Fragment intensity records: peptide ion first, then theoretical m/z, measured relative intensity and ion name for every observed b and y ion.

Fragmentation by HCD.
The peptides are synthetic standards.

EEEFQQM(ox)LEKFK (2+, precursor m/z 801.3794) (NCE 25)
147.11	368	y1
259.09	315	b2
294.18	736	y2
388.14	421	b3
422.28	631	y3
534.28	105	y8++
535.20	105	b4
551.32	263	y4
607.82	631	y9++
663.26	105	b5
664.40	263	y5
672.34	999	y10++
736.86	368	y11++
791.32	105	b6
811.44	315	y6
938.36	53	b7
939.50	526	y7
1051.44	105	b8
1067.56	473	y8
1180.48	210	b9
1214.62	315	y9
1308.58	53	b10
1343.67	158	y10
1455.65	210	b11

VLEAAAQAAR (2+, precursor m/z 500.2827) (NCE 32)
175.12	90	y1
213.16	380	b2
246.16	30	y2
258.65	10	y5++
317.19	80	y3
342.20	70	b3
413.24	20	b4
445.25	120	y4
450.75	20	y9++
516.29	260	y5
587.33	330	y6
658.36	549	y7
787.41	999	y8
900.49	120	y9

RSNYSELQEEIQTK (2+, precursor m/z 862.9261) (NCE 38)
147.11	340	y1
244.14	40	b2
248.16	629	y2
376.22	170	y3
425.71	120	b7++
489.30	140	y4
489.74	40	b8++
521.25	140	b4
554.26	110	b9++
608.28	120	b5
618.35	50	y5
618.78	10	b10++
737.32	999	b6
747.39	20	y6
850.41	519	b7
875.45	10	y7
978.46	390	b8
1107.51	380	b9
1236.55	839	b10
1349.63	140	b11
1367.67	40	y11
1477.69	50	b12

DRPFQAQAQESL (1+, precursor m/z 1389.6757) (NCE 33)
272.14	90	b2
516.26	50	b4
547.27	20	y5
644.32	60	b5
675.33	40	y6
715.35	50	b6
746.37	10	y7
843.41	50	b7
874.43	20	y8
914.45	40	b8
1042.51	40	b9
1118.55	100	y10
1171.55	210	b10
1258.58	50	b11
1274.65	999	y11

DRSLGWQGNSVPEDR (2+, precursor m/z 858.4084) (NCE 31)
175.12	500	y1
290.15	375	y2
516.24	250	y4
800.89	999	y14++
1200.58	125	b11
1426.67	250	b13
1541.70	250	b14

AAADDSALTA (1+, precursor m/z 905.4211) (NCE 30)
143.08	220	b2
191.10	110	y2
214.12	200	b3
304.19	70	y3
329.15	380	b4
375.22	20	y4
444.17	430	b5
531.20	999	b6
602.24	979	b7
715.33	260	b8
816.37	170	b9

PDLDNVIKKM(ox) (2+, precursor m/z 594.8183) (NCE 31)
166.05	509	y1
213.09	999	b2
294.15	460	y2
326.17	280	b3
374.72	40	y6++
422.24	509	y3
432.24	60	y7++
441.20	470	b4
488.78	370	y8++
512.30	210	b9++
535.33	440	y4
546.29	240	y9++
555.24	150	b5
634.40	130	y5
654.31	300	b6
748.44	250	y6
767.39	100	b7
863.47	260	y7
895.49	60	b8
976.55	170	y8
1023.58	70	b9
1091.58	140	y9

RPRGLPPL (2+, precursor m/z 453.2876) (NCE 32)
132.10	38	y1
229.15	525	y2
234.15	51	b4++
254.16	90	b2
290.69	102	b5++
326.21	999	y3
339.21	487	b6++
387.74	243	b7++
410.26	51	b3
467.28	64	b4
580.37	230	b5
652.41	77	y6
749.47	295	y7